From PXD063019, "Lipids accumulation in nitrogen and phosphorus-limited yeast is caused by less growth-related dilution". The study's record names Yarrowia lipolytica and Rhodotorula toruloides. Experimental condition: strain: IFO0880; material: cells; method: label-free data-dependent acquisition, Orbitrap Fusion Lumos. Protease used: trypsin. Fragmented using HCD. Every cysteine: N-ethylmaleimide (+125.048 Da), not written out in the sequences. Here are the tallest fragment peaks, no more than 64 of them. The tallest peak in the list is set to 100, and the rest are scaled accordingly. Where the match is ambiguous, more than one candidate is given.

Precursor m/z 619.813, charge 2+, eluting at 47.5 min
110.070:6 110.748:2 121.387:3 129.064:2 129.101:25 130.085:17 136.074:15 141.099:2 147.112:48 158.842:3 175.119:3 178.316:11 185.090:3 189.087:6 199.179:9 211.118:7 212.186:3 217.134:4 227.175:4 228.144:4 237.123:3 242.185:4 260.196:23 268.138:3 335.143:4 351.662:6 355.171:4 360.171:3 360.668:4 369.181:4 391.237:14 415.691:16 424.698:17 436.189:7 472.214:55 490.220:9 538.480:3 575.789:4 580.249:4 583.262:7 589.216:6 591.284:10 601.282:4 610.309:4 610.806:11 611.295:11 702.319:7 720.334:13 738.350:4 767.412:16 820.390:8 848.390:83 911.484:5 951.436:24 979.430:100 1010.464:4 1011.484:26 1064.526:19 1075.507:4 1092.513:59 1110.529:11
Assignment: AREDFTQMLK, near certain
Molecular formula: C53H87N15O17S | Monoisotopic mass: 1237.6125 Da | Bond coverage: 6 of 9 | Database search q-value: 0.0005 | Order taken from the database: A1-R2, E3-D4, F5-T6
Peak labels:
110.070 6 unknown
110.748 2 unknown
121.387 3 unknown
129.064 2 unknown
129.101 25 y1-H2O
130.085 17 y1-NH3
136.074 15 unknown
141.099 2 unknown
147.112 48 y1
158.842 3 unknown
175.119 3 unknown
178.316 11 unknown
185.090 3 unknown
189.087 6 unknown
199.179 9 unknown
211.118 7 b2-NH3
212.186 3 unknown
217.134 4 unknown
227.175 4 unknown
228.144 4 b2
237.123 3 unknown
242.185 4 y2-H2O
260.196 23 y2
268.138 3 unknown
335.143 4 unknown
351.662 6 b6-H2O²⁺
355.171 4 unknown
360.171 3 unknown
360.668 4 b6²⁺
369.181 4 unknown
391.237 14 y3
415.691 16 b7-H2O²⁺
424.698 17 b7²⁺
436.189 7 unknown
472.214 55 b4
490.220 9 b8²⁺
538.480 3 unknown
575.789 4 unknown
580.249 4 unknown
583.262 7 unknown
589.216 6 unknown
591.284 10 unknown
601.282 4 unknown
610.309 4 unknown
610.806 11 p-H2O²⁺
611.295 11 p-NH3²⁺
702.319 7 b6-H2O
720.334 13 b6
738.350 4 unknown
767.412 16 y6
820.390 8 a7
848.390 83 b7
911.484 5 unknown
951.436 24 a8
979.430 100 b8
1010.464 4 unknown
1011.484 26 y8
1064.526 19 a9
1075.507 4 unknown
1092.513 59 b9
1110.529 11 unknown